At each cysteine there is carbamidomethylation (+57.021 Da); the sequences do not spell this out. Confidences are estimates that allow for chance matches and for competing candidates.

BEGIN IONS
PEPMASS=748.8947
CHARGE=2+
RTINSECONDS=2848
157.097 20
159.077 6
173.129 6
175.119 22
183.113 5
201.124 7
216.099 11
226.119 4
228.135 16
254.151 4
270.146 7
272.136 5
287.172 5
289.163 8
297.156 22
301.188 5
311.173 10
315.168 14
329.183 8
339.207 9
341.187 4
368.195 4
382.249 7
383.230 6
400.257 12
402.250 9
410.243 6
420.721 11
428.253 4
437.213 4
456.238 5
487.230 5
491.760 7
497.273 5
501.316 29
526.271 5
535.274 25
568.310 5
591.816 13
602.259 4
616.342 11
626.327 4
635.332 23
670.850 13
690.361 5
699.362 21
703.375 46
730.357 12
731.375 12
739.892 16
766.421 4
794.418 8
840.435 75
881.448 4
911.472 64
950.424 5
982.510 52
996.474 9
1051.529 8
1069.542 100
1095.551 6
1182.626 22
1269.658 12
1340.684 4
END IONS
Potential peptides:
1. VGASLSAAHSDVINR: secure, 99%
Molecular formula: C62H105N21O22; Calculated mass: 1495.7743 Da; Precursor mass error: +0.4 ppm; Intensity explained: 89%; Bond coverage: 14 of 14; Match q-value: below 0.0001; Neutral mass: 1495.775 Da; Stretches of unproven order: none
Matched peaks: 157.097: b(2), 159.077: internal-AS, 173.129: internal-SL-CO, 175.119: y(1), 183.113: internal-SL-H2O, 201.124: internal-SL, 216.099: internal-GAS, 228.135: b(3), 272.136: y(2)-NH3, 287.172: a(4), 289.163: y(2), 297.156: b(4)-H2O, 315.168: b(4), 329.183: internal-GASL, 400.257: a(5), 402.250: y(3), 410.243: b(5)-H2O, 420.721: y(7)(2+), 428.253: b(5), 456.238: y(8)(2+), 491.760: y(9)(2+), 497.273: b(6)-H2O, 501.316: y(4), 526.271: y(10)-H2O(2+), 535.274: y(10)(2+), 568.310: b(7)-H2O, 591.816: y(11)(2+), 616.342: y(5), 626.327: y(12)-H2O(2+), 635.332: y(12)(2+), 670.850: y(13)(2+), 690.361: y(14)-H2O(2+), 699.362: y(14)(2+), 703.375: y(6), 739.892: precursor-H2O(2+), 766.421: a(9), 794.418: b(9), 840.435: y(7), 881.448: b(10), 911.472: y(8), 982.510: y(9), 996.474: b(11), 1051.529: y(10)-H2O, 1069.542: y(10), 1095.551: b(12), 1182.626: y(11), 1269.658: y(12), 1340.684: y(13)

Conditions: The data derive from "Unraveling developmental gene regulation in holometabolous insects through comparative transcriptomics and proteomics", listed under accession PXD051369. Biological source: Bombyx mori. Sample details: material: whole animal; time: pupa, day 3 post-pupation; stage: pupa. Proteolytic enzyme: trypsin. Acquisition: HCD on Orbitrap Exploris 480.